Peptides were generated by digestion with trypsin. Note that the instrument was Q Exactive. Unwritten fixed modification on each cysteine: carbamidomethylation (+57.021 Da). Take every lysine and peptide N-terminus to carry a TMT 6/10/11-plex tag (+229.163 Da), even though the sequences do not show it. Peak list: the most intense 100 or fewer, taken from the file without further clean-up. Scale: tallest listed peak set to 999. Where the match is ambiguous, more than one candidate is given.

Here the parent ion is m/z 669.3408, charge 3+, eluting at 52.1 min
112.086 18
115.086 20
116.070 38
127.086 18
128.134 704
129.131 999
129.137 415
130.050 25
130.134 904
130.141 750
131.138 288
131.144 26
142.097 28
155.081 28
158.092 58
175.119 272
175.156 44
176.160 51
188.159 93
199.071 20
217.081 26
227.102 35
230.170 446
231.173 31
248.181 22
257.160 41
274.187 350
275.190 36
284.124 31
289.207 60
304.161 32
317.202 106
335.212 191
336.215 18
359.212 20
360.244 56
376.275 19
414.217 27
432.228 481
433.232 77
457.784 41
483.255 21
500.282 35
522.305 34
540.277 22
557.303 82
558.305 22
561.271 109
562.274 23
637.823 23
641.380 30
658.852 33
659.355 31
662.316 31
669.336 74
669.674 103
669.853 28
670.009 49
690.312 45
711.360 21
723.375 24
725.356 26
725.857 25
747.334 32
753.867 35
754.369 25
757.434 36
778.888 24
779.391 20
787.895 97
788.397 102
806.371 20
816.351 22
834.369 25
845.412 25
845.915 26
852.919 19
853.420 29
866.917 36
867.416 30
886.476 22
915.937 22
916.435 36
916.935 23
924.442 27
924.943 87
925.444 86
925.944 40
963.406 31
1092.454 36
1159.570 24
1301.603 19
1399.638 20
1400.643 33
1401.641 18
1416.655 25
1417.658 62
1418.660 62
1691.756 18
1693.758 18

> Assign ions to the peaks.
112.086,imm. R-NH3
127.086,int(GP-CO)
128.134,reporter
129.131,reporter
129.137,reporter
130.134,reporter
130.141,reporter
131.138,reporter
131.144,reporter
155.081,int(GP)
158.092,y1-NH3
175.119,y1
199.071,int(SE-H2O)
217.081,int(SE)
227.102,int(PE)
230.170,tag ion
231.173,tag ion 13C
257.160,y2-NH3
274.187,y2
275.190,y2 13C
284.124,int(GPE)
289.207,a1
317.202,b1
414.217,b2-H2O
432.228,b2
433.232,b2 13C
457.784,y6^2+
483.255,y4-NH3
500.282,y4
522.305,y7^2+
540.277,y5-NH3
557.303,y5
558.305,y5 13C
561.271,b3
562.274,b3 13C
641.380,int(EKGP)
658.852,y10^2+
659.355,y10^2+ 13C
662.316,a4
669.336,parent^3+
669.674,parent^3+ 13C
670.009,parent^3+ 13C2
690.312,b4
723.375,y11^2+
725.356,b9^2+
725.857,b9^2+ 13C
747.334,b5
753.867,b10^2+
754.369,b10^2+ 13C
778.888,y12-H2O^2+
779.391,y12-H2O^2+ 13C
787.895,y12^2+
788.397,y12^2+ 13C
806.371,a6
816.351,b6-H2O
834.369,b6
845.412,y13^2+
845.915,y13^2+ 13C
866.917,b12^2+
867.416,b12^2+ 13C
963.406,b7
1092.454,b8

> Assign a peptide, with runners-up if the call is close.
SN(deam)EEGSEEKGPEVR (confidence 99%)

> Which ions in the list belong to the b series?
b1, b2, b3, b4, b5, b6, b7, b8, b9, b10 and b12.